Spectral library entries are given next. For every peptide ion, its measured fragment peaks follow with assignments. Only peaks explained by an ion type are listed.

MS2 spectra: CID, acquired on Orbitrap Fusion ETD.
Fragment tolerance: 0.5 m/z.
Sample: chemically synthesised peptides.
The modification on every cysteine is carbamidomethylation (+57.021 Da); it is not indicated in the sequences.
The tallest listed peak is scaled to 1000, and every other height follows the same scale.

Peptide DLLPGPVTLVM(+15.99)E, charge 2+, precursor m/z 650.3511
[201.16,97] [a(2)] | [229.15,122] [b(2)] | [295.13,81] [y(2)] |
[314.23,80] [a(3)] | [342.23,237] [b(3)] | [507.28,66] [y(4)] |
[608.19,275] [y(5)] | [641.12,577] [parent-H2O++] | [692.41,164] [b(7)] |
[793.52,66] [b(8)] | [958.50,1000] [y(9)] | [959.48,193] [y(9) 13C] |
[1005.56,139] [b(10)] | [1071.66,59] [y(10)] | [1152.57,67] [b(11)]
Confidence in the match: 99%

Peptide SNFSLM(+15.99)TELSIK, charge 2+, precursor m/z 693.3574
[347.22,136] [y(3)] | [349.17,73] [b(3)] | [460.38,89] [y(4)] |
[531.24,65] [b(5)-H2O] | [549.19,69] [b(5)] | [589.32,97] [y(5)] |
[592.91,324] [y(10)++] | [684.16,1000] [parent-H2O++] | [837.51,216] [y(7)] |
[926.33,71] [b(8)] | [950.62,132] [y(8)] | [951.54,60] [y(8) 13C] |
[1037.56,366] [y(9)] | [1039.51,70] [b(9)] | [1184.59,113] [y(10)]
Confidence in the match: 99%

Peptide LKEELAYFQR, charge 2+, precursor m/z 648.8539
[242.23,113] [b(2)] | [371.20,114] [b(3)] | [450.23,174] [y(3)] |
[483.33,84] [b(4)-NH3] | [500.31,115] [b(4)] | [592.40,323] [y(9)++] |
[613.39,508] [b(5) or y(4)] | [640.04,1000] [parent-H2O++] | [684.37,515] [y(5) or b(6)] |
[797.52,240] [y(6)] | [798.40,82] [y(6) 13C] | [847.49,113] [b(7)] |
[926.53,282] [y(7)] | [927.47,88] [y(7) 13C] | [1055.51,755] [y(8)] |
[1056.50,185] [y(8) 13C]
Confidence in the match: 99%

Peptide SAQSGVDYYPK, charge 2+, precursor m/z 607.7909
[244.15,148] [y(2)] | [374.18,80] [b(4)] | [407.20,160] [y(3)] |
[512.33,68] [b(6)-H2O] | [528.95,479] [y(9)++] | [530.28,106] [b(6)] |
[570.34,94] [y(4)] | [598.59,1000] [parent-H2O++] | [685.34,202] [y(5)] |
[686.40,65] [y(5) 13C] | [784.43,105] [y(6)] | [808.41,86] [b(8)] |
[841.38,219] [y(7)] | [928.43,321] [y(8)] | [929.45,79] [y(8) 13C] |
[971.42,203] [b(9)] | [972.43,65] [b(9) 13C] | [1068.50,57] [b(10)]
Confidence in the match: 99%